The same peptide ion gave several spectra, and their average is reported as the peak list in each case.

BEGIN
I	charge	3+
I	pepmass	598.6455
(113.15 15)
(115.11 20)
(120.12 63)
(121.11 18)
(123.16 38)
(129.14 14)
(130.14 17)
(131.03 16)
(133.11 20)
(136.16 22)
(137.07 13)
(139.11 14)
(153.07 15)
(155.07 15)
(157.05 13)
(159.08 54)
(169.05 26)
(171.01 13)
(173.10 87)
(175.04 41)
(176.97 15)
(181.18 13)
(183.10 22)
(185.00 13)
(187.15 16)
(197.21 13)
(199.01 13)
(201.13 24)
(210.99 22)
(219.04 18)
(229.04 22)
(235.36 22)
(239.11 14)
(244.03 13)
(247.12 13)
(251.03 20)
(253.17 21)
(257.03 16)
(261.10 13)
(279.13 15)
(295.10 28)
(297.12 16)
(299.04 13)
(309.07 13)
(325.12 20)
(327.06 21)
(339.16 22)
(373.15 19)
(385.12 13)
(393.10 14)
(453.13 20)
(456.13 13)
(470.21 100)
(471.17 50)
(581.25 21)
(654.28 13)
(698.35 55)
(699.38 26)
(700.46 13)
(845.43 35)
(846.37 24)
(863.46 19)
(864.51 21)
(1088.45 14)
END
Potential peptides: {"SIDYNLGWFVEPVVR": "99%"}
Order taken from the database: S1-I2, D3-L6, G7-W8, V10-E11
What each peak is:
y4: 470.21
a2: 173.10
imm. F: 120.12
y6: 698.35
imm. W: 159.08
y1: 175.04
y7: 845.43
y6 M+1: 699.38
y7 M+1: 846.37
b2: 201.13
b2-H2O: 183.10
imm. Y: 136.16
y5-H2O: 581.25
y3: 373.15
y3++: 187.15
y9: 1088.45
y1-H2O: 157.05

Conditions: The sample comes from Zea mays. Tandem mass spectra were obtained by HCD. Fragment m/z values are accurate only to about 0.5.